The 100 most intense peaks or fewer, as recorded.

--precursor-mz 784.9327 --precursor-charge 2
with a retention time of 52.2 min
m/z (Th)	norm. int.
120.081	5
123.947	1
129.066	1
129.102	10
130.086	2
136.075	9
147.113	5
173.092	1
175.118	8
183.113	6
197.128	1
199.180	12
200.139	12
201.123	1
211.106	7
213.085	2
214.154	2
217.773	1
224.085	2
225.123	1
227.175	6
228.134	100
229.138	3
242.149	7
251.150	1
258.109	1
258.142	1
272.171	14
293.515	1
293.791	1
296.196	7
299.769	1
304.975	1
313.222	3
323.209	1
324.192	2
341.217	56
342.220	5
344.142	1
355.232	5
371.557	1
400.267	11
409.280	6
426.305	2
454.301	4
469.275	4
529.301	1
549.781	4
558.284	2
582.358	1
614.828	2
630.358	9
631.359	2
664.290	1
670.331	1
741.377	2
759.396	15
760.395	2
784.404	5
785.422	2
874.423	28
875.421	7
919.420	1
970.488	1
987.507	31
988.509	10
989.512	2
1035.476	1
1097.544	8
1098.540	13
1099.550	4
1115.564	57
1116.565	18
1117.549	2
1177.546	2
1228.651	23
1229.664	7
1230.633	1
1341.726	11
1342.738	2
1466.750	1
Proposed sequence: INLIQIDETEKPR (99%)
Molecular formula: C68H117N19O23 | Calculated mass: 1567.8570 Da | Precursor error: -3.9 ppm | Matched intensity: 83% | Bonds covered: 10 of 12 | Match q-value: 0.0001 | Source protein: Testis expressed gene 16 (Tex16, F6Z198) | Location: 334-346 | Protein's organism: Mus musculus | Precursor neutral mass: 1567.851 Da | Stretches of unproven order: I1-N2, T9-E10
What each peak is: y1 (175.12), y2 (272.17), y3 (400.27), y5 (630.36), y6 (759.40), y7 (874.42), y8 (987.51), y9 (1115.56), y9^2 (558.28), y10 (1228.65), y10^2 (614.83), y11 (1341.73), b2 (228.13), b3 (341.22), b4 (454.30), b5 (582.36), y8-NH3 (970.49), y9-NH3 (1098.54), b2-NH3 (211.11), b3-H2O (323.21), b3-NH3 (324.19), a2 (200.14), a3 (313.22), a4 (426.31), internal LI-CO (199.18), internal IQ-CO (214.15), internal LI (227.18), internal IQ (242.15), internal EK (258.14), internal LIQ (355.23), internal NLIQ (469.28), b2 13C (229.14), b3 13C (342.22), y5 13C (631.36), y6 13C (760.40), y7 13C (875.42), y8 13C (988.51), y8 13C2 (989.51), y9-NH3 13C (1099.55), y9 13C (1116.57), y10 13C (1229.66), y11 13C (1342.74)

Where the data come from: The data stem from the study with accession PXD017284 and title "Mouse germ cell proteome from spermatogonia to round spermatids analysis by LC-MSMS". Derived from Mus musculus. Conditions of this sample: material: male germ cells; fraction: fraction 2. Protease used: trypsin. Acquisition details: instrument Q Exactive HF, fragmentation HCD.